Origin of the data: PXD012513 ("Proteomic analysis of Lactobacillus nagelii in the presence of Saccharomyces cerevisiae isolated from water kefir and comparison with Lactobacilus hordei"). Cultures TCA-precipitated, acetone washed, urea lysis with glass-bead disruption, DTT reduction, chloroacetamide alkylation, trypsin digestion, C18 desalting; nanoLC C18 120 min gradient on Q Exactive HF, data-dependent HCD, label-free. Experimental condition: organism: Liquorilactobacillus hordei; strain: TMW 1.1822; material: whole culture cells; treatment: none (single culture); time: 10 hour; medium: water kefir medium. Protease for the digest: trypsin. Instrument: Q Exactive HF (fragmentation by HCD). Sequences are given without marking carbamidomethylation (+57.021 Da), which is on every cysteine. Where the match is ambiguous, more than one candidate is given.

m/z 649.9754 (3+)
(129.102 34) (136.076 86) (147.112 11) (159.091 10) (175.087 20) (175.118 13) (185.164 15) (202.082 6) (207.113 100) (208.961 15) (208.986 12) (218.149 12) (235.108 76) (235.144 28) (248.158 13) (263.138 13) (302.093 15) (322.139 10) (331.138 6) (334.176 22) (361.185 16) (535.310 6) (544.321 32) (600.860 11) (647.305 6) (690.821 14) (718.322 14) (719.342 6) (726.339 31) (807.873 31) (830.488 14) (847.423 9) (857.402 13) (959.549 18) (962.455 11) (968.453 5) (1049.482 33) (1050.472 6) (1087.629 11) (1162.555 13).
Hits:
#1 AYVYASMLSDQDTNNKK (0.99)
PTMs: none; Elemental formula: C83H130N22O30S; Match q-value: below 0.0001; Organism: Liquorilactobacillus hordei; Measured neutral mass: 1946.904 Da; Order not shown by the fragments: A1-Y2, Q11-K16
Peak annotations: 207.113 a2; 136.076 imm(Y); 235.108 b2; 129.102 y1-18; 1049.482 y9; 726.339 y13^2; 807.873 y14^2; 235.144 internal-YV-28; 334.176 b3; 690.821 y12^2; 263.138 internal-YV; 857.402 y15^2; 1162.555 y10; 147.112 y1; 962.455 y8; 322.139 internal-YAS; 847.423 y7; 647.305 y11^2; 968.453 b9-18